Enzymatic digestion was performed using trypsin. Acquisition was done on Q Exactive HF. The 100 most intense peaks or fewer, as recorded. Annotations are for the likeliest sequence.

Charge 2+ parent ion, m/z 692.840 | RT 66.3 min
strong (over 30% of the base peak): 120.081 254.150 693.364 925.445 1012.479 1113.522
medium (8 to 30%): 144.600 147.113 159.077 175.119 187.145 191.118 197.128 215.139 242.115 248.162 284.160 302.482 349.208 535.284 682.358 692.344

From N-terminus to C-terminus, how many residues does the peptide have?
The peptide is 13 residues long.

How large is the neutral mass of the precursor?
Evaluating 2 × (m/z − 1.00728) gives 1383.665 Da.

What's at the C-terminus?
Lysine, K.

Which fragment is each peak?
147.113 y1 +K
248.162 y2 +T
349.208 y3 +T
535.284 y4 +W
682.358 y5 +F
925.445 y8 +GAD
1012.479 y9 +S
1113.522 y10 +T
159.077 b2 +AS
254.150 b3-H2O
187.145 LT-CO internal
197.128 LT-H2O internal
215.139 LT internal
120.081 imm. F

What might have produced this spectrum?
ASLTSGADFWTTK
Probability: 99%

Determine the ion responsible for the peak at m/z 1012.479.
The ion at m/z 1012.479 is y9, corresponding to the last 9 residues (SGADFWTTK), charge 1+.